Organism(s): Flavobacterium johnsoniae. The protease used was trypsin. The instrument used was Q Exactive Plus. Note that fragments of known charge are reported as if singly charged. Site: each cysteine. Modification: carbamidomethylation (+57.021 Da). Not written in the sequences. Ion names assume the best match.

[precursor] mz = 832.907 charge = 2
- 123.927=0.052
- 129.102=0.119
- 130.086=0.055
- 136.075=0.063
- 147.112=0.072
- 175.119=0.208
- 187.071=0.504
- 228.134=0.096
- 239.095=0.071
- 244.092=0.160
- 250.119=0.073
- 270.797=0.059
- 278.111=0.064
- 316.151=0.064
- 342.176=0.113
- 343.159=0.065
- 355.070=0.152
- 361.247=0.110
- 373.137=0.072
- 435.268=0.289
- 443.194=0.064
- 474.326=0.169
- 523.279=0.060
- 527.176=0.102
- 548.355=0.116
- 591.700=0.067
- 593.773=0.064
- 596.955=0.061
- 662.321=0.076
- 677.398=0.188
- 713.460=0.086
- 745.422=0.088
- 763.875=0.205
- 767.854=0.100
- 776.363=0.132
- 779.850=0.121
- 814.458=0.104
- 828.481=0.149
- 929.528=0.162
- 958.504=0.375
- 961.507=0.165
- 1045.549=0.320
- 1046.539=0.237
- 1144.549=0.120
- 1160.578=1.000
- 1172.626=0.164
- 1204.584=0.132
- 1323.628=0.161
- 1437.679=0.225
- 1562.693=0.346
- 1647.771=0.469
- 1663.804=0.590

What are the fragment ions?
175.119  y1 +R
435.268  y3 +FL
548.355  y4 +I
677.398  y5 +E
814.458  y6 +H
958.504  y8 +GS
1045.549  y9 +S
523.279  y9++
1160.578  y10 +N[+0.9840]
1323.628  y11 +Y
662.321  y11++
1437.679  y12 +N
776.363  y13++ +N
228.134  b2 +LN
342.176  b3 +N
767.854  y13-NH3++
136.075  imm(Y)

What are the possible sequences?
1. LNNYN[+0.9840]SGSHEIFLR, confident, 99%

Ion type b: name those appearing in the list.
b2 and b3.

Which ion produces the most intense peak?
The ion at m/z 1160.578 is y10, corresponding to the last 10 residues (NSGSHEIFLR), charge 1+.

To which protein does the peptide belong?
Type IX secretion system membrane protein, PorP/SprF family (SAMN05444388_1028, A0A1M5IBR8), residues 276 to 289; the same sequence is also encoded elsewhere (other genes: 1).

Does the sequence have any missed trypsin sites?
Missed cleavages: none.